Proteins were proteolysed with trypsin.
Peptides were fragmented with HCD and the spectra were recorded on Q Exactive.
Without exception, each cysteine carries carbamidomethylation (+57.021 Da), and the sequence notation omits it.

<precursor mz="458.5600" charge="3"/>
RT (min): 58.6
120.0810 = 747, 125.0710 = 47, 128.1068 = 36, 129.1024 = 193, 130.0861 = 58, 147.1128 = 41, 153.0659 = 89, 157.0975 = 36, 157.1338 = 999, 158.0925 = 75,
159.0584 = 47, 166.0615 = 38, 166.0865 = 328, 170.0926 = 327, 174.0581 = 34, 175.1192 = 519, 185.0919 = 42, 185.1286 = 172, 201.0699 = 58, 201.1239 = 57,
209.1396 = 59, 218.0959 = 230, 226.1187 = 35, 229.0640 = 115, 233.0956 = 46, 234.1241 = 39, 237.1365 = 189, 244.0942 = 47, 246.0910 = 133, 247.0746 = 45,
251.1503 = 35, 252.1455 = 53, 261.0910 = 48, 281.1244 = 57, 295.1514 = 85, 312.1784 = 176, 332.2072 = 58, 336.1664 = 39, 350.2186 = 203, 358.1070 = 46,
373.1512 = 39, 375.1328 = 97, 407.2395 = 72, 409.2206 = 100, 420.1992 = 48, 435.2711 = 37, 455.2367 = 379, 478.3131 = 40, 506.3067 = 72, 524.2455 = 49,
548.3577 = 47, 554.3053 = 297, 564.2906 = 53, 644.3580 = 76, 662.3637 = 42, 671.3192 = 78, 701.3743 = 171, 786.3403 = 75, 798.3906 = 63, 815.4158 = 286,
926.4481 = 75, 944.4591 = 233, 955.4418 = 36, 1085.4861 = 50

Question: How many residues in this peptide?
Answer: 11 residues.

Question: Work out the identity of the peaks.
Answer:
120.0810  Imm-F
157.1338  a2
158.0925  y1-NH3
175.1192  y1
185.1286  b2
218.0959  internal-NM-CO
233.0956  internal-ME-CO
244.0942  internal-EN
246.0910  internal-NM
261.0910  internal-ME
281.1244  internal-E[Methyl]H
295.1514  y2-NH3
312.1784  y2
375.1328  internal-NME
455.2367  y3
554.3053  y4
701.3743  y5
798.3906  y6-NH3
815.4158  y6
926.4481  y7-H2O
944.4591  y7

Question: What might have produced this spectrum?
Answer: AINMENFVE[Methyl]HR
ID confidence: probable